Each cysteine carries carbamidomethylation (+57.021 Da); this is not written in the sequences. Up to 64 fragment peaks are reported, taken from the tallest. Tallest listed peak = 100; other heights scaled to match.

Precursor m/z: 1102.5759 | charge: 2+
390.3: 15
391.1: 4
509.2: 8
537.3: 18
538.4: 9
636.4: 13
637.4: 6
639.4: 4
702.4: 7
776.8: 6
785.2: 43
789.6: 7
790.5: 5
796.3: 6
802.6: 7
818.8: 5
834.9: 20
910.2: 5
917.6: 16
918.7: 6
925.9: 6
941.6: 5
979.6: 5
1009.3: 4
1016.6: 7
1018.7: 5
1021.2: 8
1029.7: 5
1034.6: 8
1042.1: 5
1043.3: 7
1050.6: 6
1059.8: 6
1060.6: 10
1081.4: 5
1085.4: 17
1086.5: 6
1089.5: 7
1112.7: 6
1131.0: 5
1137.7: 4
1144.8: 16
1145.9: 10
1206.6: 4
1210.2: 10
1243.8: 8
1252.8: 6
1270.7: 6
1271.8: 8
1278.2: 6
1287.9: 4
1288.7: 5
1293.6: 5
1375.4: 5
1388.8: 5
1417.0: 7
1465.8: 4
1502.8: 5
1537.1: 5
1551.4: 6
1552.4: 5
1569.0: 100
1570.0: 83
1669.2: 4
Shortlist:
#1 [Delta:H(2)C(2)]-TDFFVPNNVQVQSLTEAIR, probable
Mods: an acetaldehyde adduct on the N-terminus
Monoisotopic mass: 2203.1273 Da
Backbone bonds with an ion: 9 of 18
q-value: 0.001
From protein: Alkaline shock response membrane anchor protein AmaP (NWMN_2088, A0A0H3K9V4)
Residues: 131-149
Taxon: Staphylococcus aureus
Order not fixed by the main ion series: T1-F3, P6-N8, L14-R19
Explained peaks:
702.4,y6
789.6,y7
917.6,y8
1016.6,y9
1144.8,y10
1243.8,y11
1569.0,y14
785.2,y14++
834.9,y15++
390.3,b3
537.3,b4
636.4,b5
1060.6,b9
1502.8,b13
1270.7,b11-NH3
509.2,a4 or y9++
391.1,b3 isotope
637.4,b5 isotope
918.7,y8 isotope
1145.9,y10 isotope
1570.0,y14 isotope

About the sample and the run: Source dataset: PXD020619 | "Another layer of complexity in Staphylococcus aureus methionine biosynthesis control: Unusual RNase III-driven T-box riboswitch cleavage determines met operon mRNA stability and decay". Source organism: Staphylococcus aureus subsp. aureus str. Newman. The digest was prepared with trypsin. For these spectra the fragmentation method was CID. Fragment tolerance: 0.5 m/z.